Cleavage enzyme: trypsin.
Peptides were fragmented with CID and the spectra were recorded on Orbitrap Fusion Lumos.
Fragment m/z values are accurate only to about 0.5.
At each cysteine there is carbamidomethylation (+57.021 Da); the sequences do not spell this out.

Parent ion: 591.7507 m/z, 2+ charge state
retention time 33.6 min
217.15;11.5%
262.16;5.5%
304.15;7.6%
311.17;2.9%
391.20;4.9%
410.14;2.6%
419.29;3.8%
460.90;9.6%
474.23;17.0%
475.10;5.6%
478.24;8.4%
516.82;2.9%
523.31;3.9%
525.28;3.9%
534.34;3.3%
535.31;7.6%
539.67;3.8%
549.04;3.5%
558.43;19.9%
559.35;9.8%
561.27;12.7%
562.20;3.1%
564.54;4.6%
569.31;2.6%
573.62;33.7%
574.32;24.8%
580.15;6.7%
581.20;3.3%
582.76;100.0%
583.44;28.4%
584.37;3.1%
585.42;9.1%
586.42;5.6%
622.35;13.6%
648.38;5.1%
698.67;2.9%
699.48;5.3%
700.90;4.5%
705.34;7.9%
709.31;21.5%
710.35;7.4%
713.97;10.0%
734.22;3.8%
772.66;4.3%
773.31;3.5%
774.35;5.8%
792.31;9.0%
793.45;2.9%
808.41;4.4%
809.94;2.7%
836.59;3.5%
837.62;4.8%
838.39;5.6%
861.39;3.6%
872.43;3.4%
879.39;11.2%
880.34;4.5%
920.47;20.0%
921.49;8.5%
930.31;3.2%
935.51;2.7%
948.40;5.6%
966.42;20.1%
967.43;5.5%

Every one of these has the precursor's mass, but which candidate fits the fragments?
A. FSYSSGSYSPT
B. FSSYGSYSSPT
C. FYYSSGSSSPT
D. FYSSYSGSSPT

Selected: C, FYYSSGSSSPT.

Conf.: 0.99
Identified fragments:
ion	m/z
y2	217.15
y3	304.15
b2	311.17
y4	391.20
b3	474.23
b3 iso1	475.10
y5	478.24
y6	535.31
b4	561.27
b4 iso1	562.20
parent-H2O++	582.76
y7	622.35
b5	648.38
b6	705.34
y8	709.31
y8 iso1	710.35
b7-H2O	774.35
b7	792.31
b7 iso1	793.45
b8-H2O	861.39
y9	872.43
b8	879.39
b8 iso1	880.34
b9-H2O	948.40
b9	966.42
b9 iso1	967.43